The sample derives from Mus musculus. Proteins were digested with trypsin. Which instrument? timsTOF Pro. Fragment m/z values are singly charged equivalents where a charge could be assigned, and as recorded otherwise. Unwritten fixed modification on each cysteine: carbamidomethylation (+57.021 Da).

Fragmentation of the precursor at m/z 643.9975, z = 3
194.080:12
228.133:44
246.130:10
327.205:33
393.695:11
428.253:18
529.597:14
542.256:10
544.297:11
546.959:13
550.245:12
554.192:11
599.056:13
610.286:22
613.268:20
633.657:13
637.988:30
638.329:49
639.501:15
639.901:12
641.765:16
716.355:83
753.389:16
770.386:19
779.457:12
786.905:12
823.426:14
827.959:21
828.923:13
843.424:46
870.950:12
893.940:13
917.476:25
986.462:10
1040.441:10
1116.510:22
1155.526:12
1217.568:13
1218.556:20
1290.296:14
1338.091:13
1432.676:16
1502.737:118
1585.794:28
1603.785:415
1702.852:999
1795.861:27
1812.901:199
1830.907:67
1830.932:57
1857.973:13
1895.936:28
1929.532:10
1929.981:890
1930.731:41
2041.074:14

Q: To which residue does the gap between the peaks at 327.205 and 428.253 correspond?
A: The observed gap, 101.048, agrees with the residue mass of threonine (T), 101.048.

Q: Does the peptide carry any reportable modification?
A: Yes. Reportable: hydroxyisobutyrylation on K6.

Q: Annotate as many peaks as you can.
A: 228.133 b2, 327.205 b3, 393.695 y6++, 428.253 b4, 550.245 y9-NH3++, 637.988 parent-H2O+++, 638.329 parent-NH3+++, 716.355 y11++, 770.386 b13++, 843.424 y14-NH3++, 1116.510 y9, 1217.568 y10, 1502.737 y12, 1585.794 y13-H2O, 1603.785 y13, 1702.852 y14, 1812.901 y15-H2O, 1830.907 y15, 1929.981 parent

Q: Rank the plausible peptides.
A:
* VQVTAK[+86.0368]TMAQHEELMK: fairly high, 90%

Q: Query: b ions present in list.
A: b2, b3, b4 and b13.